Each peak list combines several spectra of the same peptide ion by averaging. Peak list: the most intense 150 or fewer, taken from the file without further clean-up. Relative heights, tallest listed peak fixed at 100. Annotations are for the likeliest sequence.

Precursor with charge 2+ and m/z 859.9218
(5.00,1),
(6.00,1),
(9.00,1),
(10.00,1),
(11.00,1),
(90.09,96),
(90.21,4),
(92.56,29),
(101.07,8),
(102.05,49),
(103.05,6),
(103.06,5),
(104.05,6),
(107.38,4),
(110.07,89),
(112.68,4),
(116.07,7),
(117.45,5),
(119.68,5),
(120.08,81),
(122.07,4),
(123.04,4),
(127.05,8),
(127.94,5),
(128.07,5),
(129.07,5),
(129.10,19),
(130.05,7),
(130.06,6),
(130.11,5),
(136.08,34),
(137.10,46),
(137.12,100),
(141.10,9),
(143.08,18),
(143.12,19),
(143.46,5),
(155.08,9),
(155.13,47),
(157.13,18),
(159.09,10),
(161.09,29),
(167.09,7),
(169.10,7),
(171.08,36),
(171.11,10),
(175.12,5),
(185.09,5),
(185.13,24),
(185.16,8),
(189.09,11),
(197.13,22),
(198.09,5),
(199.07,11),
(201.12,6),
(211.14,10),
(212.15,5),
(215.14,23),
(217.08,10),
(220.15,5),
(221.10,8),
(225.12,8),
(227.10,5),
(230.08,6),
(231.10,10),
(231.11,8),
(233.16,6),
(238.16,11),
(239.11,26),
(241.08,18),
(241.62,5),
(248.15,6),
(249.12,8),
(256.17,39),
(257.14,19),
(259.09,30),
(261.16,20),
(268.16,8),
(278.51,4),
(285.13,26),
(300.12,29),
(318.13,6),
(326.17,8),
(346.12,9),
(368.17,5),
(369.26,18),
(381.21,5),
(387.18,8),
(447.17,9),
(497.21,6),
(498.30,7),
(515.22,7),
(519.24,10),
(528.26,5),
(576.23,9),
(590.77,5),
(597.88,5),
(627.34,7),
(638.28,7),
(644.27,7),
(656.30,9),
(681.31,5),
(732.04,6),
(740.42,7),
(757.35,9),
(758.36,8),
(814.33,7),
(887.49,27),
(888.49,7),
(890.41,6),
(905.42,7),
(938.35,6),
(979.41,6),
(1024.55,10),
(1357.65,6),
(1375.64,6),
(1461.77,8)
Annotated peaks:
102.05  imm E
103.06  imm E+i
110.07  imm H
120.08  imm F
137.12  y1-H2O
155.13  y1
161.09  a2
171.08  b2-H2O
189.09  b2
238.16  y2-H2O
256.17  y2
300.12  b3-H2O
318.13  b3
346.12  int(SEE)
369.26  y3
447.17  b4
498.30  y4
515.22  int(EFTH)
519.24  int(FLEE)
576.23  b5-H2O
627.34  y5
740.42  y6
757.35  y12-NH3²⁺
814.33  b7-H2O
887.49  y7
888.49  y7+i
979.41  b8
1024.55  y8
Best hit: TSEEFTHFLEELTK(+8.01)
Certainty: very high
Modified residues: a heavy SILAC label on K14; Chemical formula: C71[13C]6H115N15[15N]2O27; Monoisotopic mass: 1717.8290 Da; Intensity explained: 42%; Bond coverage: 11 of 13

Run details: Species of origin: Escherichia coli. Tandem mass spectra were obtained by HCD.